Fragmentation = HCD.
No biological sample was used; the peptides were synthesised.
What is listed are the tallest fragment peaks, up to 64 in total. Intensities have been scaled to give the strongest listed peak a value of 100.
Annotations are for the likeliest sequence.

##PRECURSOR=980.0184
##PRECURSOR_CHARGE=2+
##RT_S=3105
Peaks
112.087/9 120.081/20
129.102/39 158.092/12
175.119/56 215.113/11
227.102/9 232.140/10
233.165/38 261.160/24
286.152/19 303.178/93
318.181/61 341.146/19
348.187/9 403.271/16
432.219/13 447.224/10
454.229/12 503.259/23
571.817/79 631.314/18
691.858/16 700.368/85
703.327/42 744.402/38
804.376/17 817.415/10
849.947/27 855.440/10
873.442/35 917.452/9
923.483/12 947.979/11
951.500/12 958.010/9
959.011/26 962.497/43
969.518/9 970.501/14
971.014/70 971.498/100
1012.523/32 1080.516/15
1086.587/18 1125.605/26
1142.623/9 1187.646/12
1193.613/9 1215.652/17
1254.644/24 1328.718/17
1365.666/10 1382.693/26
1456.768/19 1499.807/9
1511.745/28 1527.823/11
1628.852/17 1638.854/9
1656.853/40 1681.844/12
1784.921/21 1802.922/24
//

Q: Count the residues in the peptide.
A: The peptide is 17 residues long.

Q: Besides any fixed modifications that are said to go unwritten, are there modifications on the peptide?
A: No, there is none to report.

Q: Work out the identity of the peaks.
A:
- 175.119: y1 +R
- 232.140: y2 +G
- 303.178: y3 +A
- 432.219: y4 +E
- 503.259: y5 +A
- 631.314: y6 +Q
- 744.402: y7 +L
- 873.442: y8 +E
- 1142.623: y10 +IR
- 571.817: y10++
- 700.368: y12++ +QE
- 849.947: y15++ +GLE
- 923.483: y16++ +F
- 261.160: b2 +LF
- 318.181: b3 +G
- 817.415: b7
- 1086.587: b9 +IR
- 1215.652: b10 +E
- 1328.718: b11 +L
- 1456.768: b12 +Q
- 1527.823: b13 +A
- 1656.853: b14 +E
- 1784.921: b16 +AG
- 158.092: y1-NH3
- 215.113: y2-NH3
- 286.152: y3-NH3
- 855.440: y8-H2O
- 1012.523: y9-NH3
- 1125.605: y10-NH3
- 1254.644: y11-NH3
- 1382.693: y12-NH3
- 691.858: y12-NH3++
- 1511.745: y13-NH3
- 1681.844: y15-NH3
- 1638.854: b14-H2O
- 233.165: a2
- 1187.646: a10
- 971.014: prec-H2O++
- 971.498: prec-NH3++
- 447.224: int FGLE
- 112.087: imm(R-NH3)
- 120.081: imm(F)

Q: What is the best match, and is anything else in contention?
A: {"LFGLEQEIRELQAEAGR": "99%"}

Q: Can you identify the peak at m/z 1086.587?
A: m/z 1086.587 is labelled b9, which refers to the first 9 residues (LFGLEQEIR), charge 1+.

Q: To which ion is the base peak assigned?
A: The ion prec-NH3++ accounts for m/z 971.498: the whole peptide after loss of ammonia.